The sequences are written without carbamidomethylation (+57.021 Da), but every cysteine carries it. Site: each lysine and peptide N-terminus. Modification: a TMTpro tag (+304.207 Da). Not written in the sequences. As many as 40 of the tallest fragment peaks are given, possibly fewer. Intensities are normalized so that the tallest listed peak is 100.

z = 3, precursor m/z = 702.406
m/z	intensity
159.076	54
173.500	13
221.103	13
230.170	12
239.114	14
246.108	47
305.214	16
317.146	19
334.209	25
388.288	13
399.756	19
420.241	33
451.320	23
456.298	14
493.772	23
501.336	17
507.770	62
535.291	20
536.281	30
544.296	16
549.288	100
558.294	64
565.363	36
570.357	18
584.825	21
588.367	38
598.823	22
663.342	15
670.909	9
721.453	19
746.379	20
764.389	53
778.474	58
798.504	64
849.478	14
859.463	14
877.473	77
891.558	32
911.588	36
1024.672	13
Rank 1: DWGTLHTVIGGVNK
Probability: 99%
PTMs: only the fixed ones | Formula: C83[13C]14H155N21[15N]4O26 | Calculated mass: 2104.1926 Da | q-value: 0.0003 | Source protein: Gap junction protein (Gjb6, A6KHB2) | Order taken from the database: W2-G3, G11-V12
Peak annotations:
159.076  int GT
221.103  int HT-H2O
239.114  int HT
305.214  whole tag
420.241  b1
451.320  y1
507.770  b6++
549.288  b7-H2O++
558.294  b7++
565.363  y2
598.823  b8-H2O++
663.342  b3
721.453  y4
746.379  b4-H2O
764.389  b4
778.474  y5
849.478  a5
859.463  b5-H2O
877.473  b5
891.558  y6

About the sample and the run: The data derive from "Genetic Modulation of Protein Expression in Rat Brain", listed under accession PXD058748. The sample comes from Rattus norvegicus. Conditions of this sample: material: whole brain. For digestion, trypsin was used. The fragmentation method was HCD, and the measurements were made on Orbitrap Fusion.